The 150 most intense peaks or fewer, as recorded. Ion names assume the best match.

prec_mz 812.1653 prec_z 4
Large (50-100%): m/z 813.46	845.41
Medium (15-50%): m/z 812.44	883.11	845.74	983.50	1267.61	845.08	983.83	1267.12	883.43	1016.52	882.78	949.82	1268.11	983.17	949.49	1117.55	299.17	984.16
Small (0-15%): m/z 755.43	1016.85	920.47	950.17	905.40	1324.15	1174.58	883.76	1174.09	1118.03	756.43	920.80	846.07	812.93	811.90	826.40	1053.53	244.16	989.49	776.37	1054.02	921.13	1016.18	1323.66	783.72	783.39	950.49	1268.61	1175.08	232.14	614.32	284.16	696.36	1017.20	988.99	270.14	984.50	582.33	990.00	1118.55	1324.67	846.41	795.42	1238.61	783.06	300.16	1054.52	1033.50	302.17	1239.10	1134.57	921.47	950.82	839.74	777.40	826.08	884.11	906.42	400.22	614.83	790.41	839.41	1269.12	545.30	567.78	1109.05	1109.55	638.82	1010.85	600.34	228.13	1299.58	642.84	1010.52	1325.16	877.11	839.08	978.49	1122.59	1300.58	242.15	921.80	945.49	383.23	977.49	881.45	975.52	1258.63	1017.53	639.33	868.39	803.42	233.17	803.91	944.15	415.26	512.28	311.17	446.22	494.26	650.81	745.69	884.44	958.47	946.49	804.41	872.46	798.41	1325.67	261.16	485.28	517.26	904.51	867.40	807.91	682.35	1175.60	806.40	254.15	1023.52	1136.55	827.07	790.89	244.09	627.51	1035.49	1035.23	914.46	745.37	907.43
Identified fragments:
232.14,y(2)
545.30,y(5)
776.37,y(7)
905.40,y(8)
1033.50,y(9)
517.26,y(9)(2+)
1134.57,y(10)
567.78,y(10)(2+)
638.82,y(12)(2+)
881.45,y(16)(2+)
945.49,y(17)(2+)
988.99,y(18)(2+)
1053.53,y(19)(2+)
1117.55,y(20)(2+)
745.37,y(20)(3+)
1174.09,y(21)(2+)
783.06,y(21)(3+)
1238.61,y(22)(2+)
826.08,y(22)(3+)
1267.12,y(23)(2+)
845.08,y(23)(3+)
1323.66,y(24)(2+)
882.78,y(24)(3+)
920.47,y(25)(3+)
949.49,y(26)(3+)
983.17,y(27)(3+)
1016.18,y(28)(3+)
299.17,b(3)
400.22,b(4)
600.34,b(6)
1258.63,y(12)-H2O
1109.05,y(20)-NH3(2+)
582.33,b(6)-H2O
807.91,prec-NH3(4+)
228.13,internal QV
242.15,internal LQ
284.16,internal TSL-H2O
302.17,internal TSL
415.26,internal TSLL
485.28,internal QSRL
639.33,y(12)(2+) isotope
783.39,y(21)(3+) isotope
845.41,y(23)(3+) isotope
845.74,y(23)(3+) 2nd isotope
846.07,y(23)(3+) 3rd isotope
883.11,y(24)(3+) isotope
920.80,y(25)(3+) isotope
921.13,y(25)(3+) 2nd isotope
921.47,y(25)(3+) 3rd isotope
949.82,y(26)(3+) isotope
983.50,y(27)(3+) isotope
983.83,y(27)(3+) 2nd isotope
984.16,y(27)(3+) 3rd isotope
1016.52,y(28)(3+) isotope
1016.85,y(28)(3+) 2nd isotope
1109.55,y(20)-NH3(2+) isotope
1174.58,y(21)(2+) isotope
1175.08,y(21)(2+) 2nd isotope
1239.10,y(22)(2+) isotope
1267.61,y(23)(2+) isotope
1268.11,y(23)(2+) 2nd isotope
1268.61,y(23)(2+) 3rd isotope
1324.15,y(24)(2+) isotope
Interpretation: AQVTSLLGELQESQSRLEAATKECQALEGR
Assignment confidence: confident, 99%
Calculated mass: 3244.6358 Da; Precursor error: -1.1 ppm; Backbone bonds with an ion: 20 of 29; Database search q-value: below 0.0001; Taxon: Homo sapiens; Precursor neutral mass: 3244.632 Da; Order not fixed by the main ion series: A1-Q2, S15-E18, C24-Q25, A26-E28, G29-R30

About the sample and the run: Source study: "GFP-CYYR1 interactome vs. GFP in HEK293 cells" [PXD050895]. In terms of species, the sample is from Homo sapiens. Sample conditions: strain: HEK293; material: cell lysate; extract: GFP-Trap affinity pull-down. The proteins underwent trypsin digestion. The peptide ions were fragmented by HCD; the mass spectrometer was Q Exactive HF-X.